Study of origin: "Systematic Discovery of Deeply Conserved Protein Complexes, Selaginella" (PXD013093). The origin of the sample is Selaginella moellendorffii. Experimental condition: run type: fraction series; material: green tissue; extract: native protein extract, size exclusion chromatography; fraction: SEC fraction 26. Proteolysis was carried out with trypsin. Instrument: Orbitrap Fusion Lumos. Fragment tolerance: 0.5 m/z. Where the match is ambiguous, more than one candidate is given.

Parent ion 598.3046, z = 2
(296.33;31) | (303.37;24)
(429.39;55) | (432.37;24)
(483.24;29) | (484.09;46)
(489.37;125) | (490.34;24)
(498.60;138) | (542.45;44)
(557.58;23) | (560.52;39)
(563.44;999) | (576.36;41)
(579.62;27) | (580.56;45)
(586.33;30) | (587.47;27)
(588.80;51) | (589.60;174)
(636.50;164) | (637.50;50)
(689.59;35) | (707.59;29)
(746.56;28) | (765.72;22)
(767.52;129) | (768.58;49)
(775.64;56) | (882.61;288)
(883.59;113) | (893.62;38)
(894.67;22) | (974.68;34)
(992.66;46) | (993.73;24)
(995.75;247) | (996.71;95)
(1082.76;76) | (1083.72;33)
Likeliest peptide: LSIDMFGEVGK, very high, 99%
Modified residues: none; Backbone bonds with an ion: 9 of 10; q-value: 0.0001; Measured neutral mass: 1194.595 Da
Fragment annotation:
- 882.61: y8
- 995.75: y9
- 589.60: parent-H2O 2+
- 636.50: y6
- 498.60: y9 2+
- 767.52: y7
- 489.37: y5
- 883.59: y8 iso1
- 996.71: y9 iso1
- 1082.76: y10
- 429.39: b4
- 637.50: y6 iso1
- 768.58: y7 iso1
- 992.66: b9
- 542.45: b5-H2O
- 560.52: b5
- 893.62: b8
- 689.59: b6-H2O
- 974.68: b9-H2O
- 1083.72: y10 iso1
- 296.33: b3-H2O
- 707.59: b6
- 746.56: b7-H2O
- 432.37: y4
- 303.37: y3
- 993.73: b9 iso1
- 490.34: y5 iso1
- 894.67: b8 iso1